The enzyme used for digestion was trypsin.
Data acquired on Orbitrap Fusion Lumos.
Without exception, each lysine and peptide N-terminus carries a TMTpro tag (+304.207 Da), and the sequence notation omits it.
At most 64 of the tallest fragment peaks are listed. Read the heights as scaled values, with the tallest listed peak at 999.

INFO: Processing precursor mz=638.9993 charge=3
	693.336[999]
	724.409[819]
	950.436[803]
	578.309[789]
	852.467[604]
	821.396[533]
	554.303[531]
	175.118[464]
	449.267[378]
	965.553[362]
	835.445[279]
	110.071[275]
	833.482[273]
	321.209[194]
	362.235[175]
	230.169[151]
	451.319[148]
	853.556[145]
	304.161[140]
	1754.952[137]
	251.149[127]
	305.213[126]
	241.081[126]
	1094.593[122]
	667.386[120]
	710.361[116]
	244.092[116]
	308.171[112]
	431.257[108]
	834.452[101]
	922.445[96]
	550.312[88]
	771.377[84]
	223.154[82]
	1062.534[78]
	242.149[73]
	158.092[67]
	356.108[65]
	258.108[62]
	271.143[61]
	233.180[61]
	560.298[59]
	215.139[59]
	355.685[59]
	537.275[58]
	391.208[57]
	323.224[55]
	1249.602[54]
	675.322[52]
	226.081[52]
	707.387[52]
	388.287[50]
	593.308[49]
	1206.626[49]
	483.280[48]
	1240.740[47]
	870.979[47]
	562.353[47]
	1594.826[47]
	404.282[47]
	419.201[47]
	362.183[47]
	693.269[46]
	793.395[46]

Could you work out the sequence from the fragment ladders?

Taking the precursor at m/z 638.9993 with its charge of 3+, we get a neutral mass of 1913.976 Da.

In the y series, reading runs from the C-terminus and begins at water plus a proton (19.018):
y1 175.118: +156.100 = R
y2 304.161: +129.043 = E
y4 554.303: +250.142 = a gap that may be H + L/I (this step gives no order)
y5 667.386: +113.083 = L/I
y6 724.409: +57.023 = G
y7 852.467: +128.058 = Q
y8 965.553: +113.086 = L/I
y9 1094.593: +129.040 = E
Delta mass, final y ion to intact peptide (MH+): 820.39 = a gap (residues unknown)

b ions: N-terminus first, starting mass one proton (1.007):
b1 362.235: +361.228 = G with the terminal +304.21
b2 449.267: +87.032 = S
b3 578.309: +129.042 = E
b4 693.336: +115.027 = D
b5 821.396: +128.060 = Q
b6 950.436: +129.040 = E

What the steps support is GSEDQELQGL(250.142 Da)ER; they leave the rest open. L = Leu or Ile.

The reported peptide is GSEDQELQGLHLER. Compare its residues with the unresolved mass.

The gap of 250.142 is HL, calculated 250.143.
Its calculated mass is 1913.977 Da, and the precursor gives 1913.976.

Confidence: 99%
Labelled peaks:
175.118: y1
304.161: y2
554.303: y4
667.386: y5
724.409: y6
852.467: y7
965.553: y8
483.280: y8²⁺
1094.593: y9
362.235: b1
449.267: b2
578.309: b3
693.336: b4
821.396: b5
950.436: b6
158.092: y1-NH3
537.275: y4-NH3
707.387: y6-NH3
834.452: y7-H2O
835.445: y7-NH3
431.257: b2-H2O
560.298: b3-H2O
675.322: b4-H2O
550.312: a3
793.395: a5
922.445: a6
223.154: internal LH-CO
242.149: internal LQ
244.092: internal DQ
251.149: internal LH
258.108: internal QE
308.171: internal GLH
110.071: imm H
305.213: intact tag